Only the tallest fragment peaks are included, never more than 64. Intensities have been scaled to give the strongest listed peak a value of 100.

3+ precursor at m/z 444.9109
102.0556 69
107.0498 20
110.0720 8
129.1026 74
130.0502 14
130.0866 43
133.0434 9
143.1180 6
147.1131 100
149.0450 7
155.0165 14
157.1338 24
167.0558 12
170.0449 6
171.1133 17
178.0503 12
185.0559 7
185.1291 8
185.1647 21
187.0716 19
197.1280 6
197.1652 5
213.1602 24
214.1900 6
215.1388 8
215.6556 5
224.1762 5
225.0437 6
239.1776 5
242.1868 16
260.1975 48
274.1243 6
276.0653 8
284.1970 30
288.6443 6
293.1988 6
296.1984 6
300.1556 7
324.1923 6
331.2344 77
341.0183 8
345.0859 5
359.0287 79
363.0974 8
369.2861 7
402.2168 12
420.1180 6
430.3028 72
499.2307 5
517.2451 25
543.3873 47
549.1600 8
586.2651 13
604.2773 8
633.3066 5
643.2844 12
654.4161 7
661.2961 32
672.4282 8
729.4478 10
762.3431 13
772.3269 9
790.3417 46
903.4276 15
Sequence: KLC[+57.0215]DSGELVAIK [0.99]
PTMs: carbamidomethylation on C3
Error: -0.8 ppm
Explained intensity: 79%
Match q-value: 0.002
Protein: Glycogen synthase kinase-3 beta (GSK3B, P49841)
Residues: 74-85
Order taken from the database: K1-L2
Annotation: y1 = 147.1131 | y2 = 260.1975 | y3 = 331.2344 | y4 = 430.3028 | y4^2 = 215.6556 | y5 = 543.3873 | y6 = 672.4282 | y7 = 729.4478 | b2 = 242.1868 | b3 = 402.2168 | b4 = 517.2451 | b5 = 604.2773 | b6 = 661.2961 | b7 = 790.3417 | b8 = 903.4276 | y1-H2O = 129.1026 | y1-NH3 = 130.0866 | y6-H2O = 654.4161 | b2-H2O = 224.1762 | b4-H2O = 499.2307 | b5-H2O = 586.2651 | b6-H2O = 643.2844 | b7-H2O = 772.3269 | a2 = 214.1900 | a6 = 633.3066 | a7 = 762.3431 | internal VA-CO = 143.1180 | internal AI-CO = 157.1338 | internal VA = 171.1133 | internal AI = 185.1291 | internal LV-CO = 185.1647 | internal GE = 187.0716 | internal LV = 213.1602 | internal LC[+57.0215] = 274.1243 | internal C[+57.0215]D = 276.0653 | internal LVA = 284.1970 | internal GEL = 300.1556 | internal C[+57.0215]DS-H2O = 345.0859 | internal C[+57.0215]DS = 363.0974 | internal C[+57.0215]DSG = 420.1180 | Imm-E = 102.0556 | Imm-C(cam) = 133.0434

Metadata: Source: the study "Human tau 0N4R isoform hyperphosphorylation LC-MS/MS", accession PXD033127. The sample is from Homo sapiens. The sample: material: recombinant tau 0N4R protein; genotype: wild type tau; treatment: PKA then GSK-3beta phosphorylation. The protease here was trypsin. Measured on Q Exactive.